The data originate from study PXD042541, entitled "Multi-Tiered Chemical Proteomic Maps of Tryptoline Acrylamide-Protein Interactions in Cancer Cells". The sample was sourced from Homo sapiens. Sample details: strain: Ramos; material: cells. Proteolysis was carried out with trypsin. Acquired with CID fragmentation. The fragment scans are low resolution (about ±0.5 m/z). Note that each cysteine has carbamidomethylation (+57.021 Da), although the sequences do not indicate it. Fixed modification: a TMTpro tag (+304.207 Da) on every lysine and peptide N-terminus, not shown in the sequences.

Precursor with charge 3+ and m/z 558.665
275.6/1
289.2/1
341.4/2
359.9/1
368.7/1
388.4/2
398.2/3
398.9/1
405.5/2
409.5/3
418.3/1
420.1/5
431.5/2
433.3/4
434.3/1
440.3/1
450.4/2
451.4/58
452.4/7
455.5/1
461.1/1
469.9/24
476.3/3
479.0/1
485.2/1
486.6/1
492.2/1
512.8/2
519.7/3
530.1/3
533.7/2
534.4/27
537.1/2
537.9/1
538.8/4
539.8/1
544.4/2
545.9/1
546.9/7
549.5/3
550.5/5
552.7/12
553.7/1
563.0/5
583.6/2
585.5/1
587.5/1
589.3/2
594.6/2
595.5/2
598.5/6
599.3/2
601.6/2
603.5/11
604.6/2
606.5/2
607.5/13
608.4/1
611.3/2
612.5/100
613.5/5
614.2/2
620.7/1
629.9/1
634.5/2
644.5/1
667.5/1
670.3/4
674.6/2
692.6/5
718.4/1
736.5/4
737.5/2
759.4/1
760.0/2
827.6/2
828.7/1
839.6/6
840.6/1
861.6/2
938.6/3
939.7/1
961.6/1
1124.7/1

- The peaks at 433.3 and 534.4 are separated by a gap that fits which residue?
  The spacing comes out at 101.1. That corresponds to threonine (T), residue mass 101.0.

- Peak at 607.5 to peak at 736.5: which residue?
  Observed difference: 129.0. Matching residue: glutamate (E). Residue mass: 129.0.

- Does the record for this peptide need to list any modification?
  Modifications to report: none.

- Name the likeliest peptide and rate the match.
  {"QTSAFVEGVK": "almost certain, 99%"}

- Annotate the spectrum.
  612.5 -> b9++; 451.4 -> y1+; 534.4 -> b2+; 469.9 -> b6++; 607.5 -> y3+; 552.7 -> prec-H2O+++; 603.5 -> b3-H2O+ or b9-H2O++; 452.4 -> y1+ isotope; 839.6 -> b5+; 550.5 -> y2+; 692.6 -> b4+; 736.5 -> y4+; 433.3 -> b1+; 938.6 -> b6+; 409.5 -> y5-H2O++; 737.5 -> y4+ isotope; 608.4 -> y3+ isotope; 434.3 -> b1+ isotope; 939.7 -> b6+ isotope; 840.6 -> b5+ isotope